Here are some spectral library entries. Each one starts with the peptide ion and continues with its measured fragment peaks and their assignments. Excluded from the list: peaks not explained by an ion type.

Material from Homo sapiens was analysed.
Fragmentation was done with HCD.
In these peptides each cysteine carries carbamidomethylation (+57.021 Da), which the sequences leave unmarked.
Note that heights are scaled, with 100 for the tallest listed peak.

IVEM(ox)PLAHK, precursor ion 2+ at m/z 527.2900
BEGIN PEAKS
110.072 <9> "imm H"
129.103 <8> "y1-H2O"
130.086 <4> "y1-NH3"
147.114 <8> "y1"
183.149 <2> "int(PL-CO)"
185.165 <100> "a2"
201.124 <6> "int(VE-CO)"
209.104 <10> "int(AH)"
211.145 <1> "int(PL)"
213.160 <32> "b2"
229.118 <9> "int(VE)"
259.075 <13> "int(EM(ox)-H2O)"
266.162 <18> "y2-H2O"
277.085 <10> "int(EM(ox))"
282.182 <4> "int(PLA)"
283.178 <2> "y5++"
284.172 <20> "y2"
337.199 <5> "y3-H2O"
342.203 <9> "b3"
355.209 <16> "y3"
376.154 <2> "int(VEM(ox))"
412.211 <12> "y7-H2O++"
419.241 <10> "int(PLAH)"
421.216 <2> "y7++"
438.753 <3> "y8-CH4SO++"
468.295 <2> "y4"
470.751 <4> "y8++"
489.238 <2> "b4"
565.347 <69> "y5"
648.384 <13> "y6-CH4SO"
712.382 <15> "y6"
777.428 <39> "y7-CH4SO"
823.416 <12> "y7-H2O"
841.426 <31> "y7"
876.499 <7> "y8-CH4SO"
940.488 <8> "y8"
END PEAKS
P(correct): 0.99